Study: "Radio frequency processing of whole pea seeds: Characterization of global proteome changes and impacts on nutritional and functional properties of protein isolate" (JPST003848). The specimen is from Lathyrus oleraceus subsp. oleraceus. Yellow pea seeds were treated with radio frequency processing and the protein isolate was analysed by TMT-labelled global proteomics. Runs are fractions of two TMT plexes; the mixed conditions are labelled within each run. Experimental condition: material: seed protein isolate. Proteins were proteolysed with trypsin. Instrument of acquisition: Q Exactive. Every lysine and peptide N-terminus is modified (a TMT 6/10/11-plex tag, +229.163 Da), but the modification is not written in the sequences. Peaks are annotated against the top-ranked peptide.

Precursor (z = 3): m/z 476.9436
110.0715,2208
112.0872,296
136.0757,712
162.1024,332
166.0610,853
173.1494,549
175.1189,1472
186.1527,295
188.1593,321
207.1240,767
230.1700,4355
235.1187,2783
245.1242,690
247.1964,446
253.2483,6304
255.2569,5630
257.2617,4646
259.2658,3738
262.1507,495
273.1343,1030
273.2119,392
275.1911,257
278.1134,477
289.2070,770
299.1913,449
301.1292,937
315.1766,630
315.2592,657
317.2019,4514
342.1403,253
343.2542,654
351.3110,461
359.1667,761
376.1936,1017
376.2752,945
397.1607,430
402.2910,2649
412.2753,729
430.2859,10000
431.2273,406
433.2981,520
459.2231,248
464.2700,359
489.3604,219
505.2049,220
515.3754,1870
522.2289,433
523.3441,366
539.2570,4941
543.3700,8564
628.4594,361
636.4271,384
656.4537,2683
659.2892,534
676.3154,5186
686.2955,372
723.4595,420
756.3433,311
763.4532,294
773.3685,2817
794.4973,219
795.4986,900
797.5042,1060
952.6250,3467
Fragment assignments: y1 +R (175.1189) | y2 +S (262.1507) | y3 +N (376.1936) | y4 +Y (539.2570) | y5 +H (676.3154) | y6 +P (773.3685) | b1 +S (317.2019) | b2 +L (430.2859) | b3 +L (543.3700) | b4 +L (656.4537) | y2-17 (245.1242) | y3-17 (359.1667) | y4-17 (522.2289) | y5-17 (659.2892) | y6-17 (756.3433) | b2-18 (412.2753) | a1 (289.2070) | a2 (402.2910) | a3 (515.3754) | a4 (628.4594) | internal PH-28 (207.1240) | internal PH (235.1187) | internal HY-28 (273.1343) | internal YN (278.1134) | internal HY (301.1292) | Imm-H (110.0715) | Imm-R-17 (112.0872) | Imm-Y (136.0757) | intact tag (230.1700)
Putative peptide: SLLLPHYNSR
Confidence in the match: uncertain
Alternative assignments: SILLPHYNSR (uncertain)
The I/L forms fit the peaks equally well.
Observed mass: 1427.809 Da